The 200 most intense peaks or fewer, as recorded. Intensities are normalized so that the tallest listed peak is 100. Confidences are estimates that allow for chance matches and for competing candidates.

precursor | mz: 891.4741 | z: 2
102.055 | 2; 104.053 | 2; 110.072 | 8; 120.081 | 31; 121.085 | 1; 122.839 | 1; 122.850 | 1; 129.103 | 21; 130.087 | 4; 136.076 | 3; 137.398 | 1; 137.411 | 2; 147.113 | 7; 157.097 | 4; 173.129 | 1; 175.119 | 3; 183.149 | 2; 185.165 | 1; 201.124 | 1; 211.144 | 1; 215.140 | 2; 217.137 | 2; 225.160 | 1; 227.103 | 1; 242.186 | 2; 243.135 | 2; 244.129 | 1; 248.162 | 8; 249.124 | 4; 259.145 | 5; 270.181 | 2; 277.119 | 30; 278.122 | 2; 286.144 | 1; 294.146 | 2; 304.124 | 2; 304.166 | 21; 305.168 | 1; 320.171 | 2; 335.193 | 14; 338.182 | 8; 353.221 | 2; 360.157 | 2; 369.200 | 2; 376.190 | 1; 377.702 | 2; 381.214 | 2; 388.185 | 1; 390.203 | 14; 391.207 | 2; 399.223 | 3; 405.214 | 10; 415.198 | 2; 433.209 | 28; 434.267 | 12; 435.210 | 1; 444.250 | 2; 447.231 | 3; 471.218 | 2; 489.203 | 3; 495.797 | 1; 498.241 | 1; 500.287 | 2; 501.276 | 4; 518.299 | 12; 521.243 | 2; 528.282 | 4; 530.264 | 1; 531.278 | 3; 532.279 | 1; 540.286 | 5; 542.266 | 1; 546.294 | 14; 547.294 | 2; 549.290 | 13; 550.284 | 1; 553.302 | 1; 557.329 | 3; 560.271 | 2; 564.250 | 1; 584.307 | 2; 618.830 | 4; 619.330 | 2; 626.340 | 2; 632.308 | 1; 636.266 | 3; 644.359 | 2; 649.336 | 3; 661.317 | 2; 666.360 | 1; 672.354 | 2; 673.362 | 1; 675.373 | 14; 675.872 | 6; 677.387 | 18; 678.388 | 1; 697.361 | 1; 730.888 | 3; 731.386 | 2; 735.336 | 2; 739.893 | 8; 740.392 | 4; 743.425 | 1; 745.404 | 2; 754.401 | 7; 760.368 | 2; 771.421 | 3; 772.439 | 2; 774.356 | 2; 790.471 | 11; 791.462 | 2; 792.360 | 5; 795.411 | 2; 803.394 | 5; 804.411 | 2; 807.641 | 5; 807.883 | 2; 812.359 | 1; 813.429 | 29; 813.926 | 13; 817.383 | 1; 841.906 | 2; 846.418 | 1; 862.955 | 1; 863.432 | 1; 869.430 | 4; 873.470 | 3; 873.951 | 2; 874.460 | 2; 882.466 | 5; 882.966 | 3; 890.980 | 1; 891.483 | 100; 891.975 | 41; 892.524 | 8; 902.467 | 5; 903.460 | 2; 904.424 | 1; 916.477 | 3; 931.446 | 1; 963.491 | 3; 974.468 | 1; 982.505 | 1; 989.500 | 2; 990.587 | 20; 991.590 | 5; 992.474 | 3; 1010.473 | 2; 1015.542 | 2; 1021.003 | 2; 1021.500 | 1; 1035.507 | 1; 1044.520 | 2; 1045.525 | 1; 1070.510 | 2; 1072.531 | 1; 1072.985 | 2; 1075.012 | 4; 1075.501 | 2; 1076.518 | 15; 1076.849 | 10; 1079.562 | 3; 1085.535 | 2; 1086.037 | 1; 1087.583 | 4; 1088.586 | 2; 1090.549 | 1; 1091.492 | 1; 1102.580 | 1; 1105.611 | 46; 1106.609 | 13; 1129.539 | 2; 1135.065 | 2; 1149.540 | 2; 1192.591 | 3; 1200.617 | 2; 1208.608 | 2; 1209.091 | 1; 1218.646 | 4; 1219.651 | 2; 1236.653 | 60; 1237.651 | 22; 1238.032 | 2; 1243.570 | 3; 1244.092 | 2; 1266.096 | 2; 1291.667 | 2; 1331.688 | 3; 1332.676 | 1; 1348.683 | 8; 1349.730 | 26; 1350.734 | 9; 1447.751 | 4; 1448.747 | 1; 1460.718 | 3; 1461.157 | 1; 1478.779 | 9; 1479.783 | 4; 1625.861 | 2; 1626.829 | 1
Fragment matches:
- y1 +K, 147.113
- y2 +T, 248.162
- y3 +S, 335.193
- y5 +DV, 549.290
- y6 +K, 677.387
- y7 +L, 790.471
- y9 +VT, 990.587
- y9²⁺, 495.797
- y10 +D, 1105.611
- y11 +M, 1236.653
- y11²⁺, 618.830
- y12 +L, 1349.730
- y12²⁺, 675.373
- y13 +E, 1478.779
- y13²⁺, 739.893
- y14 +F, 1625.861
- y14²⁺, 813.429
- y15²⁺ +V, 862.955
- b2 +GV, 157.097
- b3 +F, 304.166
- b4 +E, 433.209
- b5 +L, 546.294
- b7 +MD, 792.360
- b9 +VT, 992.474
- b12 +LKD, 1348.683
- b13 +V, 1447.751
- y1-NH3, 130.087
- y5-H2O, 531.278
- y11-H2O, 1218.646
- y13-H2O²⁺, 730.888
- b4-H2O, 415.198
- b5-H2O, 528.282
- b7-H2O, 774.356
- b9-H2O, 974.468
- a2, 129.103
- a4, 405.214
- a5, 518.299
- precursor-H2O²⁺, 882.466
- internal TL, 215.140
- internal LK, 242.186
- internal EL, 243.135
- internal KD, 244.129
- internal FE-CO, 249.124
- internal FE, 277.119
- internal LMD, 360.157
- internal VFE, 376.190
- internal FEL, 390.203
- internal ELMD, 489.203
- internal FELM, 521.243
- imm(E), 102.055
- imm(M), 104.053
- imm(F), 120.081
- imm(F)+i, 121.085
- internal FE+i, 278.122
- b3+i, 305.168
- internal FEL+i, 391.207
- y5-H2O+i, 532.279
- b5+i, 547.294
- y11²⁺+i, 619.330
- y12²⁺+i, 675.872
- y6+i, 678.388
- y13-H2O²⁺+i, 731.386
- y13²⁺+i, 740.392
- y14²⁺+i, 813.926
- precursor-H2O²⁺+i, 882.966
- y9+i, 991.590
- y10+i, 1106.609
- y11-H2O+i, 1219.651
- y11+i, 1237.651
- y12+i, 1350.734
- b13+i, 1448.747
- y13+i, 1479.783
Candidate: GVFELMDVTLKDVSTK (firm)
Chemical formula: C79H132N18O26S
Calculated mass: 1780.9281 Da
Error: +3.1 ppm
Backbone bonds with an ion: 14 of 15
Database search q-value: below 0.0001
Source protein: CBS domain (MMP0908, Q6LYT0)
Location: 60-75
Taxon: Methanococcus maripaludis
Neutral mass: 1780.934 Da
Likely also present: TVHPPLEEMDFVEDYARDLVEPLNGAKEGHR [z=4] - y1 175.119, b2 201.124, b3 338.182, y3 369.200, y4 498.241, y5 626.340, y7 754.401, b8 903.460

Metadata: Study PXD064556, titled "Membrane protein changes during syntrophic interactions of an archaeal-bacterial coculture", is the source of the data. Organisms in this study: Nitratidesulfovibrio vulgaris str. Hildenborough and Methanococcus maripaludis S2. Sample conditions: treatment: monoculture; material: whole cells; medium: CCMA medium, anaerobic, 37 °C; time: stationary phase. Digestion enzyme: trypsin. For these measurements the instrument was Orbitrap Exploris 480 and fragmentation was done by HCD.